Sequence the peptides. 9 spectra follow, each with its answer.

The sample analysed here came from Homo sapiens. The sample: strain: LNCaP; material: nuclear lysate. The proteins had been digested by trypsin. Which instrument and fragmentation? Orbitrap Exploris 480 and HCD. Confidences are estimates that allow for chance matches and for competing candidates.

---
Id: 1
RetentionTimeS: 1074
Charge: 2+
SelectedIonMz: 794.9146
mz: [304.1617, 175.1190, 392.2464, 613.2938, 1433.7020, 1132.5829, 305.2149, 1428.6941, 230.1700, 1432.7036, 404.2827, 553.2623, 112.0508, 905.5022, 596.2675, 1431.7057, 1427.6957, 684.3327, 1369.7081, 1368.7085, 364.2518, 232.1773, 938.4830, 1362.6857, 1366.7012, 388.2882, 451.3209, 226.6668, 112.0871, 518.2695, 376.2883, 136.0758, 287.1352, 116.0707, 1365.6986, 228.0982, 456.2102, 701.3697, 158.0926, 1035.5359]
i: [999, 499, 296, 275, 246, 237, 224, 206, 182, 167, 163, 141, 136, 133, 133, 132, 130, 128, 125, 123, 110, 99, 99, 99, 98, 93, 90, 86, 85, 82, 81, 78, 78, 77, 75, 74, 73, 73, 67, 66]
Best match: (+42.01)-ANSTGK(+304.21)APPDER
Estimated probability: 90%
Elemental formula: C60[13C]7H110N18[15N]2O24; Cleavages seen: 5 of 11; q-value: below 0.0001; Stretches of unproven order: A1-N2, S3-K6, P8-D10
Peak assignments: y_2 304.1617; y_1 175.1190; y_5 613.2938; cleaved tag 305.2149; b_6 905.5022; y_5-NH3 596.2675; y_6 684.3327; imm R-NH3 112.0871; a_3 287.1352; b_2 228.0982; y_1-NH3 158.0926

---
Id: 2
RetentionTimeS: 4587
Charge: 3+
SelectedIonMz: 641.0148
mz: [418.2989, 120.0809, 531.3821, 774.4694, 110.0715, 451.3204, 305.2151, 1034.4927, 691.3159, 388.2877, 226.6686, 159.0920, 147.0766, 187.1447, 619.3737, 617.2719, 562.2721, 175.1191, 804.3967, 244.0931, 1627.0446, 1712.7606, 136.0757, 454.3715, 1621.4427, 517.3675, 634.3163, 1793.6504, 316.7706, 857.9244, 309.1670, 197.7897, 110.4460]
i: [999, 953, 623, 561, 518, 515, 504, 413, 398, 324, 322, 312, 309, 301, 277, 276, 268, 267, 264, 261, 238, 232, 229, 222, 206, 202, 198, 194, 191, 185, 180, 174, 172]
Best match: (+304.21)-IIQDIETIESNWR
Estimated probability: 99%
Elemental formula: C79[13C]7H138N20[15N]2O27; Cleavages seen: 8 of 12; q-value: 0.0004; Stretches of unproven order: Q3-D4, E6-T7, S10-W12
Peak assignments: b_1 418.2989; b_2 531.3821; b_4 774.4694; cleaved tag 305.2151; y_8 1034.4927; y_5 691.3159; imm W 159.0920; y_4 562.2721; y_1 175.1191; y_6 804.3967

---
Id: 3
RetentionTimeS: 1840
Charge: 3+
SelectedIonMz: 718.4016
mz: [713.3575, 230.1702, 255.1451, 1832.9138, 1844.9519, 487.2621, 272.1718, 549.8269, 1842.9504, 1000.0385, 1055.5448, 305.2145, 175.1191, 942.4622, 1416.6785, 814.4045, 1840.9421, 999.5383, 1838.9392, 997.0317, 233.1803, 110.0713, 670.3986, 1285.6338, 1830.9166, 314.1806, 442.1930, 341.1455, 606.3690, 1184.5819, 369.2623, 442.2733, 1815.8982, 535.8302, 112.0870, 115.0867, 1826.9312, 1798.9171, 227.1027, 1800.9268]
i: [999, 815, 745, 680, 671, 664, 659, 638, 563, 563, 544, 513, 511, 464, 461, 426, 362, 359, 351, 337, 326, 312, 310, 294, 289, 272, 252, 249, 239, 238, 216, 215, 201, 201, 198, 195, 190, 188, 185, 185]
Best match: (+304.21)-K(+304.21)MTEIQTPENTPR
Estimated probability: 99%
Elemental formula: C80[13C]14H159N21[15N]4O29S; Cleavages seen: 10 of 12; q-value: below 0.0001; Stretches of unproven order: P8-E9, N10-T11
Peak assignments: y_6 713.3575; y_2-NH3 255.1451; y_4 487.2621; y_2 272.1718; b_4++ 549.8269; y_9 1055.5448; cleaved tag 305.2145; y_1 175.1191; y_8 942.4622; y_12 1416.6785; y_7 814.4045; b_6++ 670.3986; y_11 1285.6338; int(TPEN) 442.1930; int(PEN) 341.1455; b_5++ 606.3690; y_10 1184.5819; b_1++ 369.2623; imm R-NH3 112.0870; int(PE) 227.1027

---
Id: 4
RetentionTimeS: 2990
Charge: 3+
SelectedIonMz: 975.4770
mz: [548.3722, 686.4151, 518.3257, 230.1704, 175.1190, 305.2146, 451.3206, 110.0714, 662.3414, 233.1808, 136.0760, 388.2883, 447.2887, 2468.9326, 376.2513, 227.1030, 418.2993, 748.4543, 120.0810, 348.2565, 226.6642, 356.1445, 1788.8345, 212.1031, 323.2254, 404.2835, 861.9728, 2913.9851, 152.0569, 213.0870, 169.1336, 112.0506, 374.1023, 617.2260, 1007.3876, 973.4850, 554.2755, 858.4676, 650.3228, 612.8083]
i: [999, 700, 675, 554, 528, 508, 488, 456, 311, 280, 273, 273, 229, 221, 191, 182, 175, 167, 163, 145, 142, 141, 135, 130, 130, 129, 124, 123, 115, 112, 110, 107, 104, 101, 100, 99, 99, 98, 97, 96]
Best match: (+304.21)-AAAPAPEEEM(+15.99)DECEQALAAEPK(+304.21)
Estimated probability: 90%
Elemental formula: C111[13C]14H200N26[15N]4O45S2; Cleavages seen: 7 of 21; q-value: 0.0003; Stretches of unproven order: P4-A5, P6-A18, A19-E20
Peak assignments: y_2 548.3722; b_5 686.4151; b_3 518.3257; cleaved tag 305.2146; y_1 451.3206; b_2 447.2887; b_1 376.2513; y_4 748.4543; a_1 348.2565; int(PEE) 356.1445

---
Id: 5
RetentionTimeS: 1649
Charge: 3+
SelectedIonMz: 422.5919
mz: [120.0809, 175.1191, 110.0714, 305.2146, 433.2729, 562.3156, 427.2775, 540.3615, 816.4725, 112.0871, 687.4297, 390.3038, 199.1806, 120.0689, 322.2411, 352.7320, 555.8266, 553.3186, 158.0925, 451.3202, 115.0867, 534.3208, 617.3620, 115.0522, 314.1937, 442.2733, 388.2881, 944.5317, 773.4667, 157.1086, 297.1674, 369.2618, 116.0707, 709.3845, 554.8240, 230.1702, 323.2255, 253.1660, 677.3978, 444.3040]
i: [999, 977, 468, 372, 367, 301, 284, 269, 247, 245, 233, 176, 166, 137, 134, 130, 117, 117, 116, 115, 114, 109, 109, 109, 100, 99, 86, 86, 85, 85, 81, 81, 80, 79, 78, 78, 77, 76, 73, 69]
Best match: (+304.21)-QEFLLRR
Estimated probability: 98%
Elemental formula: C51[13C]7H97N15[15N]2O14; Cleavages seen: 5 of 6; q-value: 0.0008; Stretches of unproven order: L5-R6
Peak assignments: imm F 120.0809; y_1 175.1191; cleaved tag 305.2146; b_1 433.2729; b_2 562.3156; y_3-NH3 427.2775; y_4-NH3 540.3615; y_6-NH3 816.4725; imm R-NH3 112.0871; y_5-NH3 687.4297; y_5++ 352.7320; y_1-NH3 158.0925; a_2 534.3208; y_2-NH3 314.1937; y_1-H2O 157.1086; b_3 709.3845; y_3 444.3040

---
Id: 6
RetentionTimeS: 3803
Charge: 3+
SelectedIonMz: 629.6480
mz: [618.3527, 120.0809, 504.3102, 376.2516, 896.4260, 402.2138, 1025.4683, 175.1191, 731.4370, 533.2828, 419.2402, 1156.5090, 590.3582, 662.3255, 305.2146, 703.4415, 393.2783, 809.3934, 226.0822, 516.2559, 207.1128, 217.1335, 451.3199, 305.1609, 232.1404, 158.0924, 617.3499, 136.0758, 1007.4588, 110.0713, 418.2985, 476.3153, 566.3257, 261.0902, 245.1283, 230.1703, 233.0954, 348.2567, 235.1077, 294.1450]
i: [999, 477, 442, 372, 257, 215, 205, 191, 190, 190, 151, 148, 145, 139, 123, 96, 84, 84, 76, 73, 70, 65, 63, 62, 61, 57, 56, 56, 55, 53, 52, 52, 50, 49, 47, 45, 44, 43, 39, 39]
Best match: (+304.21)-AQNIMESFENPFR
Estimated probability: 99%
Elemental formula: C77[13C]7H128N20[15N]2O25S; Cleavages seen: 11 of 12; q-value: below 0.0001; Stretches of unproven order: P11-F12
Peak assignments: b_3 618.3527; imm F 120.0809; b_2 504.3102; b_1 376.2516; y_7 896.4260; y_3-NH3 402.2138; y_8 1025.4683; y_1 175.1191; b_4 731.4370; y_4 533.2828; y_3 419.2402; y_9 1156.5090; a_3 590.3582; y_5 662.3255; cleaved tag 305.2146; a_4 703.4415; y_6 809.3934; y_4-NH3 516.2559; int(SF-CO) 207.1128; int(PF-CO) 217.1335; y_2-NH3 305.1609; y_1-NH3 158.0924; y_8-H2O 1007.4588; a_2 476.3153; int(ME) 261.0902; int(PF) 245.1283; int(ME-CO) 233.0954; a_1 348.2567; int(SF) 235.1077

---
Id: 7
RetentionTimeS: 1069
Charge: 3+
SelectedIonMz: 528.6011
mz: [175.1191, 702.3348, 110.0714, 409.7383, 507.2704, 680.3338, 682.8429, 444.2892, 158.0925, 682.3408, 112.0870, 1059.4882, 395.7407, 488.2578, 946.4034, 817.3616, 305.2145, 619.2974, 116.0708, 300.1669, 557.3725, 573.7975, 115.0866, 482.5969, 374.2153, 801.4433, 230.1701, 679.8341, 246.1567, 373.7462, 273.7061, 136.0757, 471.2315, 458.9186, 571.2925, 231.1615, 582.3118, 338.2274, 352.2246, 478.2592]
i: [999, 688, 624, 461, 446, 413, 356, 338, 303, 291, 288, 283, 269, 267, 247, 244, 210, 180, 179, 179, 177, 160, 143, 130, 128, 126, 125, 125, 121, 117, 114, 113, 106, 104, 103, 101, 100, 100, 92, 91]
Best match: (+304.21)-RIEDM(+15.99)MNQAR
Estimated probability: 95%
Elemental formula: C57[13C]7H111N19[15N]2O21S2; Cleavages seen: 8 of 9; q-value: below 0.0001; Stretches of unproven order: I2-E3
Peak assignments: y_1 175.1191; y_6-CH4SO 702.3348; b_4++ 409.7383; p-CH4SO+++ 507.2704; y_1-NH3 158.0925; imm R-NH3 112.0870; y_9-CH4SO 1059.4882; y_4 488.2578; y_8-CH4SO 946.4034; y_7-CH4SO 817.3616; cleaved tag 305.2145; y_5 619.2974; b_2-NH3 557.3725; y_3 374.2153; b_4-NH3 801.4433; y_2 246.1567; y_4-NH3 471.2315; b_1++ 231.1615; b_3++ 352.2246

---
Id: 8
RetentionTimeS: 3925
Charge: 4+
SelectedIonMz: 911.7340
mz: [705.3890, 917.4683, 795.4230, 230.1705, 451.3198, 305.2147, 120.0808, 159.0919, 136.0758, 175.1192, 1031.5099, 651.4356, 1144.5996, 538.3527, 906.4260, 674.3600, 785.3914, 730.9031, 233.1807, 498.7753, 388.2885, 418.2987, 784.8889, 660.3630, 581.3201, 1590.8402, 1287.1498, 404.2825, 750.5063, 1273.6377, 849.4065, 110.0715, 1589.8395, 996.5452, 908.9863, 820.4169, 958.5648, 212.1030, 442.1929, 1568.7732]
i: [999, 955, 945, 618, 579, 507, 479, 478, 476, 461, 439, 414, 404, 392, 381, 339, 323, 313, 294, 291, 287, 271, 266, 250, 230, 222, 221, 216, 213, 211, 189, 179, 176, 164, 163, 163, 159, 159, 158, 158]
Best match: (+304.21)-SGYRIDFYFDENPYFENK(+304.21)VLSK(+304.21)
Estimated probability: 90%
Elemental formula: C152[13C]21H254N32[15N]6O47; Cleavages seen: 8 of 21; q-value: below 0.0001; Stretches of unproven order: S1-D6, F7-D10, P13-K18
Peak assignments: y_1 451.3198; cleaved tag 305.2147; imm F 120.0808; imm Y 136.0758; y_3 651.4356; y_2 538.3527; b_12++ 906.4260; b_10++ iso1 785.3914; b_6++ 498.7753; b_10++ 784.8889; y_4 750.5063; b_11++ 849.4065; b_6 996.5452; b_10 1568.7732

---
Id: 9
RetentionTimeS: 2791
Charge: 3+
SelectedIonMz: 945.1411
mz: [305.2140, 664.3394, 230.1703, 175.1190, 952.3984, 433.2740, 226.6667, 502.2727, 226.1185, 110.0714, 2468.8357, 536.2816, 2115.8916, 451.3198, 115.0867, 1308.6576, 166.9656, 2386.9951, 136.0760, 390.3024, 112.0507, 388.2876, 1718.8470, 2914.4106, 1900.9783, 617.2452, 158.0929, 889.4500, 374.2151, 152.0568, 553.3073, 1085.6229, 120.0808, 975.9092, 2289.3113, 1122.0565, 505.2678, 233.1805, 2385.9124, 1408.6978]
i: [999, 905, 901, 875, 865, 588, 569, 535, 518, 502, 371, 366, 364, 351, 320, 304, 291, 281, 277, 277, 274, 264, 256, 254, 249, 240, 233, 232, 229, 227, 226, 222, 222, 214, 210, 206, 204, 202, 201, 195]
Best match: (+304.21)-QCQPQVQAFK(+304.21)DCMSEQQAR
Estimated probability: 90%
Elemental formula: C106[13C]14H195N31[15N]4O37S3; Cleavages seen: 8 of 18; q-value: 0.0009; Stretches of unproven order: P4-Q5, V6-D11, C12-E15, Q17-A18
Peak assignments: cleaved tag 305.2140; b_3 664.3394; y_1 175.1190; y_8 952.3984; b_1 433.2740; y_4 502.2727; b_2 536.2816; y_1-NH3 158.0929; b_5 889.4500; y_3 374.2151; imm F 120.0808